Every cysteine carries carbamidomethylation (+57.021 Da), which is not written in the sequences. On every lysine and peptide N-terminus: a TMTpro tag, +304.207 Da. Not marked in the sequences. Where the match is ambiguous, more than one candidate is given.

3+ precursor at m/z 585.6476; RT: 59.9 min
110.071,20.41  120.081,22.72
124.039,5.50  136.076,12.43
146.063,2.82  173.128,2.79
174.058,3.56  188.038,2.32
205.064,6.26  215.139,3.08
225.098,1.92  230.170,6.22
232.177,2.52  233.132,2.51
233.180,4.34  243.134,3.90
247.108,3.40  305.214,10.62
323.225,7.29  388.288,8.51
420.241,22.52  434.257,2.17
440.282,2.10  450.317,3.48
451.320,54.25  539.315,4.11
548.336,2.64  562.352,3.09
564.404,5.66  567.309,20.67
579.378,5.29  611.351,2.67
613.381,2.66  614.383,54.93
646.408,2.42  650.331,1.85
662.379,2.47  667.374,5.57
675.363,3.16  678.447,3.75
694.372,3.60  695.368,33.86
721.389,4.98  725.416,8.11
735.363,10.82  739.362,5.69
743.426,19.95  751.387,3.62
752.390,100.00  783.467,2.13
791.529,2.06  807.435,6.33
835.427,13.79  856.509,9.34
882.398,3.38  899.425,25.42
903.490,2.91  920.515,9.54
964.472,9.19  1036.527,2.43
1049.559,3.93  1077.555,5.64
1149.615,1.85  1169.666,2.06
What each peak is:
451.320 y(1)
614.383 y(2)
743.426 y(3)
856.509 y(4)
420.241 b(1)
567.309 b(2)
695.368 b(3)
752.390 b(4)
899.425 b(5)
725.416 y(3)-H2O
735.363 b(4)-NH3
835.427 b(5)-CH4SO
882.398 b(5)-NH3
1077.555 b(7)-CH4SO
539.315 a(2)
667.374 a(3)
205.064 int GM(ox)
215.139 int LE-CO
243.134 int LE
120.081 immonium F
136.076 immonium Y
305.214 whole tag
Rank 1: DFQGM(ox)LEYK, 0.99
PTMs: oxidation on M5
Monoisotopic mass: 1753.9206 Da
Precursor error: +0.2 ppm
Bond coverage: 8 of 8
From protein: Unconventional myosin-Va (Myo5a, Q9QYF3)
Protein positions: 1445-1453
Organism: Rattus norvegicus
Measured neutral mass: 1753.921 Da
Residues the ladder does not order: none

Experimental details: Sample origin: Rattus norvegicus. Sample details: material: hippocampus; time: aged (70 weeks old at start); tmt mix: ethanol gavage and water gavage rats; fraction: 24. Digestion protease: trypsin. Instrument of acquisition: Q Exactive HF.